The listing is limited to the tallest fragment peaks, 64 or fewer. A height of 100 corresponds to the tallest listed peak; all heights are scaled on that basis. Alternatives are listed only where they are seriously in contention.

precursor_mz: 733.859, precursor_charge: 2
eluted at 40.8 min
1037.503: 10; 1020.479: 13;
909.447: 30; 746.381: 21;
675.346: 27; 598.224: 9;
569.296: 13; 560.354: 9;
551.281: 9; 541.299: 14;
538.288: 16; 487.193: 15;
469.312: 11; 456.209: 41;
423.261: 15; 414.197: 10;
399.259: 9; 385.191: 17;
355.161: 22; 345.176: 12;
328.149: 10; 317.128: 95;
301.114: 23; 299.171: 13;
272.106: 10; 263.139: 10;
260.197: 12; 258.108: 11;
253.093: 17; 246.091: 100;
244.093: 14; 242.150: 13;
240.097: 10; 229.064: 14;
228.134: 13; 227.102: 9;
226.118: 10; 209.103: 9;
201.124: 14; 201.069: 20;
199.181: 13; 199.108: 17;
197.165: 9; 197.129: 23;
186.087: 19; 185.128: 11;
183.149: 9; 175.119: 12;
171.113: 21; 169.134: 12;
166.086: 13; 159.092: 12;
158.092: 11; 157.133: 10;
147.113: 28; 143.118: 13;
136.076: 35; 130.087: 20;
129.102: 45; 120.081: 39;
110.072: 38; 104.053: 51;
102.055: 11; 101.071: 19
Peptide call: MNALQYAHDYLK
Probability correct: 99%
Mods: none
Formula: C66H99N17O19S
Matched intensity: 60%
Bond coverage: 10 of 11
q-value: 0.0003
Observed mass: 1465.703 Da
Order not fixed by the main ion series: M1-N2
Peak annotations: 101.071 is imm Q, 104.053 is imm M, 110.072 is imm H, 129.102 is y1-H2O+, 130.087 is y1-NH3+, 136.076 is imm Y, 147.113 is y1+, 157.133 is AL-CO internal, 158.092 is NA-CO internal, 185.128 is AL internal, 186.087 is NA internal, 209.103 is AH internal, 229.064 is b2-NH3+, 242.150 is LQ internal, 246.091 is b2+, 253.093 is HD internal, 260.197 is y2+, 299.171 is NAL internal, 317.128 is b3+, 423.261 is y3+, 456.209 is b8-H2O++, 487.193 is YAHD internal, 538.288 is y4+, 675.346 is y5+, 746.381 is y6+, 909.447 is y7+, 1020.479 is y8-NH3+, 1037.503 is y8+

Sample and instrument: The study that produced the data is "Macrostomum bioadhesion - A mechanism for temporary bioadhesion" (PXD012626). Sample from Macrostomum lignano. Cleaved with trypsin. Mass spectrometer: Q Exactive. Fragmentation method: HCD.